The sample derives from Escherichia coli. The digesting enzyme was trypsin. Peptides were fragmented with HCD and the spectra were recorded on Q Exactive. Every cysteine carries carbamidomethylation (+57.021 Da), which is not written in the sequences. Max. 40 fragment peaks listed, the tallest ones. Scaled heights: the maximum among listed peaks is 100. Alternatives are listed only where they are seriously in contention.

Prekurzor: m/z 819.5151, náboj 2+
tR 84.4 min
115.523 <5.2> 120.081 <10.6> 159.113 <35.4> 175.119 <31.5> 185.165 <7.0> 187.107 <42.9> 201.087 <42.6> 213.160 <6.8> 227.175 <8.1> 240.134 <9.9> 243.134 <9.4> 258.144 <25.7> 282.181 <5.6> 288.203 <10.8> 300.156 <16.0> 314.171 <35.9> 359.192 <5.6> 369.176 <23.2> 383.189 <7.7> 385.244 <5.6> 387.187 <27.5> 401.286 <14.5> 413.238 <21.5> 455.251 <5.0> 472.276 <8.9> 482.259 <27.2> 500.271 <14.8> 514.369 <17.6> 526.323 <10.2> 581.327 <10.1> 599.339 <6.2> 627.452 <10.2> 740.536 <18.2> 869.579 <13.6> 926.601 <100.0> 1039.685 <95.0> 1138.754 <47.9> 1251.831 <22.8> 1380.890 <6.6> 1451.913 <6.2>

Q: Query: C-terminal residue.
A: The residue is arginine (R).

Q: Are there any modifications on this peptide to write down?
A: No, none to report.

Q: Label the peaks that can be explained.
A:
926.601 y(8)
1039.685 y(9)
1138.754 y(10)
187.107 b(2)
201.087 int AE
314.171 int AEL
159.113 a(2)
175.119 y(1)
387.187 b(4)
482.259 b(5)-H2O
258.144 b(3)
369.176 b(4)-H2O
1251.831 y(11)
413.238 int VAEL
740.536 y(6)
514.369 y(4)
300.156 int VAE
500.271 b(5)
401.286 y(3)
869.579 y(7)
288.203 y(2)
627.452 y(5)
581.327 b(6)-H2O
240.134 b(3)-H2O
243.134 int EL
472.276 a(5)
227.175 int LL
185.165 int LV-CO
213.160 int LV
1380.890 y(12)
599.339 b(6)
1451.913 y(13)
359.192 a(4)

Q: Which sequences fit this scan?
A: SVAELVIGELLLLLR
Estimated confidence: 0.99

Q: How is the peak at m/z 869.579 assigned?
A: Peak m/z 869.579 -> y(7): the last 7 residues (ELLLLLR), charge 1+.

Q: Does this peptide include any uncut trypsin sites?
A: No missed sites.

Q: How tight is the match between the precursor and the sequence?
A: Error in ppm: +1.8 (calculated m/z 819.5136).